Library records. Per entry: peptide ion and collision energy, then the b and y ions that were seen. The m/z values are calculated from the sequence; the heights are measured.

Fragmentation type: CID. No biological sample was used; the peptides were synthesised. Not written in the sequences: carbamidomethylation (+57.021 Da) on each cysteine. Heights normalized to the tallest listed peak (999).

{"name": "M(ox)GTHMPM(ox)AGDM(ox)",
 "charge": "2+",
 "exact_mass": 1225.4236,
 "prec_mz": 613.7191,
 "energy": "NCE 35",
 "ions": [[205.06, 32, "b2"], [281.08, 322, "y2"], [306.11, 16, "b3"], [338.10, 354, "y3"], [409.14, 709, "y4"], [443.17, 193, "b4"], [445.17, 48, "b8^2+"], [473.68, 64, "b9^2+"], [511.69, 48, "y9^2+"], [531.20, 999, "b10^2+"], [556.17, 161, "y5"], [574.21, 999, "b5"], [653.23, 886, "y6"], [671.26, 48, "b6"], [784.27, 193, "y7"], [818.30, 886, "b7"], [889.34, 790, "b8"], [921.33, 48, "y8"], [946.36, 483, "b9"], [1061.38, 919, "b10"], [1079.40, 32, "y10"]]}

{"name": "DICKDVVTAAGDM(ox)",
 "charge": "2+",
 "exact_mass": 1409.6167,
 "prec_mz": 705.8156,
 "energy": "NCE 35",
 "ions": [[229.12, 10, "b2"], [281.08, 70, "y2"], [338.10, 320, "y3"], [389.15, 60, "b3"], [409.14, 450, "y4"], [480.18, 300, "y5"], [501.75, 10, "b9^2+"], [511.74, 20, "y10^2+"], [517.24, 30, "b4"], [581.22, 999, "y6"], [591.76, 190, "y11^2+"], [623.29, 60, "b12^2+"], [632.27, 90, "b5"], [648.30, 50, "y12^2+"], [680.29, 390, "y7"], [731.34, 280, "b6"], [779.36, 30, "y8"], [830.41, 939, "b7"], [894.39, 50, "y9"], [931.46, 330, "b8"], [1002.49, 599, "b9"], [1022.48, 30, "y10"], [1073.53, 779, "b10"], [1130.55, 60, "b11"], [1182.51, 30, "y11"], [1245.58, 100, "b12"]]}

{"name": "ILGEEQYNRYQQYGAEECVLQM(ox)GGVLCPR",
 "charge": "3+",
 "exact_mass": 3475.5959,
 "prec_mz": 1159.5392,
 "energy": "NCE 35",
 "ions": [[432.20, 791, "y3"], [545.29, 458, "y4"], [644.35, 166, "y5"], [701.38, 166, "y6"], [703.34, 83, "y12^2+"], [758.40, 541, "y7"], [843.40, 83, "b13^2+"], [867.90, 42, "y15^2+"], [896.41, 42, "y16^2+"], [905.43, 416, "y8"], [907.43, 166, "b15^2+"], [971.95, 83, "b16^2+"], [977.94, 166, "y17^2+"], [1033.49, 458, "y9"], [1036.47, 166, "b17^2+"], [1103.55, 83, "b9"], [1106.00, 83, "y19^2+"], [1116.49, 250, "b18^2+"], [1146.58, 291, "y10"], [1166.02, 83, "b19^2+"], [1222.56, 291, "b20^2+"], [1245.64, 83, "y11"], [1266.61, 125, "b10"], [1286.59, 291, "b21^2+"], [1360.11, 416, "b22^2+"], [1388.62, 166, "b23^2+"], [1394.67, 208, "b11"], [1405.67, 166, "y12"], [1417.13, 83, "b24^2+"], [1466.67, 791, "b25^2+"], [1468.17, 999, "y24^2+"], [1522.73, 583, "b12"], [1532.69, 42, "y25^2+"], [1534.72, 83, "y13"], [1685.79, 125, "b13"], [1813.85, 42, "b15"]]}

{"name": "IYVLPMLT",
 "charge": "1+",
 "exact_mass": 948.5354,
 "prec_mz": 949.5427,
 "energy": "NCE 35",
 "ions": [[277.15, 10, "b2"], [376.22, 60, "b3"], [461.24, 819, "y4"], [489.31, 60, "b4"], [574.33, 160, "y5"], [586.36, 20, "b5"], [673.40, 40, "y6"], [717.40, 470, "b6"], [830.48, 999, "b7"]]}

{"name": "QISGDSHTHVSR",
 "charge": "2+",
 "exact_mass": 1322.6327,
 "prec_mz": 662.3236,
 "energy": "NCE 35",
 "ions": [[412.21, 500, "y7^2+"], [498.28, 500, "y4"], [541.75, 999, "y10^2+"], [599.33, 500, "y5"], [823.42, 749, "y7"], [1082.50, 749, "y10"]]}

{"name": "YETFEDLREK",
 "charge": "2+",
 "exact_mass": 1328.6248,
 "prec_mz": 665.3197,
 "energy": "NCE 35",
 "ions": [[276.16, 50, "y2"], [293.11, 260, "b2"], [330.69, 30, "y5^2+"], [394.16, 160, "b3"], [395.21, 60, "y6^2+"], [432.26, 120, "y3"], [468.74, 70, "y7^2+"], [519.27, 999, "y8^2+"], [527.75, 80, "b8^2+"], [541.23, 60, "b4"], [545.34, 819, "y4"], [583.79, 370, "y9^2+"], [592.27, 200, "b9^2+"], [660.37, 20, "y5"], [785.30, 200, "b6"], [789.41, 589, "y6"], [898.38, 30, "b7"], [936.48, 440, "y7"], [1037.53, 709, "y8"], [1054.48, 160, "b8"], [1166.57, 30, "y9"], [1183.53, 260, "b9"]]}

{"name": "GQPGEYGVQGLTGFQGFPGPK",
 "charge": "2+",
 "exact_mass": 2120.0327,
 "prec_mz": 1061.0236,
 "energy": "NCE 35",
 "ions": [[398.24, 50, "y4"], [602.33, 30, "y6"], [603.32, 20, "y12^2+"], [632.27, 10, "b6"], [730.39, 20, "y7"], [788.36, 30, "b8"], [826.93, 20, "y16^2+"], [877.46, 20, "y8"], [916.42, 30, "b9"], [934.48, 60, "y9"], [968.48, 999, "y19^2+"], [973.44, 10, "b10"], [1035.53, 80, "y10"], [1086.52, 30, "b11"], [1187.57, 30, "b12"], [1205.63, 90, "y12"], [1244.59, 10, "b13"], [1333.69, 70, "y13"], [1391.66, 10, "b14"], [1432.76, 10, "y14"], [1489.78, 60, "y15"], [1519.72, 20, "b15"], [1652.84, 20, "y16"], [1723.81, 30, "b17"]]}